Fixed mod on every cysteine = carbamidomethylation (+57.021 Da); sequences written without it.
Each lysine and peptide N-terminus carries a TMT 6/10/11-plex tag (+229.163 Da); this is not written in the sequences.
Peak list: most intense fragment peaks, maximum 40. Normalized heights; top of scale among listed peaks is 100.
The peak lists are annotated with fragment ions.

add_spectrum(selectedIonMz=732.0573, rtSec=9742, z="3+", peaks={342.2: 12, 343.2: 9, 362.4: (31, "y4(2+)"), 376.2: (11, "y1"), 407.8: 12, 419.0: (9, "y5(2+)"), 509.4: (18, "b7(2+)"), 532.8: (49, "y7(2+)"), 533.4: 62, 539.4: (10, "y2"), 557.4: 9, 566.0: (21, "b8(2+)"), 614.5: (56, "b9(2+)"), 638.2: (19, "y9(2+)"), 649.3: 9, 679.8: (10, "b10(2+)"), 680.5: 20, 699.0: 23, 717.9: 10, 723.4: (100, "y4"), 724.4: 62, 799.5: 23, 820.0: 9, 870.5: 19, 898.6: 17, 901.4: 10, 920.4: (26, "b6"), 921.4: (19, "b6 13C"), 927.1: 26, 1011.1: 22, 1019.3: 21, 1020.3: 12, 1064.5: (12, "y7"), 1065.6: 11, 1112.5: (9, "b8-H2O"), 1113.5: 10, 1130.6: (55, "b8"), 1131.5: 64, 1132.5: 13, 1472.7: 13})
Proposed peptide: LM[+15.9949]DGEEPLPMLPSYK [secure]
Calculated monoisotopic mass: 2193.1467 Da; Error: +1.5 ppm; Bond coverage: 8 of 14; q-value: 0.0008; Source protein: DNA topoisomerase 2-alpha (TOP2A, P11388); Protein's organism: Homo sapiens

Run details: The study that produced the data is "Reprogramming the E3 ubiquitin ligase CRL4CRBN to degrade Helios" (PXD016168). The sample analysed here came from Homo sapiens. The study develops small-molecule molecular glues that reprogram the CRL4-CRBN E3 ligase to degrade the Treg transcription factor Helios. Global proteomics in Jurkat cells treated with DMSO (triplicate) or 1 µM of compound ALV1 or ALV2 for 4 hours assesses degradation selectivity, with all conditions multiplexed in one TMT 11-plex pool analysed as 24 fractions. Recorded for this sample: run type: fraction series; strain: Jurkat; material: cells; health: T-cell acute lymphoblastic leukemia cell line; time: 4 hours; tmt channels: vehicle (DMSO) x3, ALV1 1 µM, ALV2 1 µM; fraction: 3. Enzyme used for proteolysis: trypsin. MS instrument: Orbitrap Fusion Lumos | fragmentation: CID. Fragment masses are of low resolution, good to about 0.5 m/z.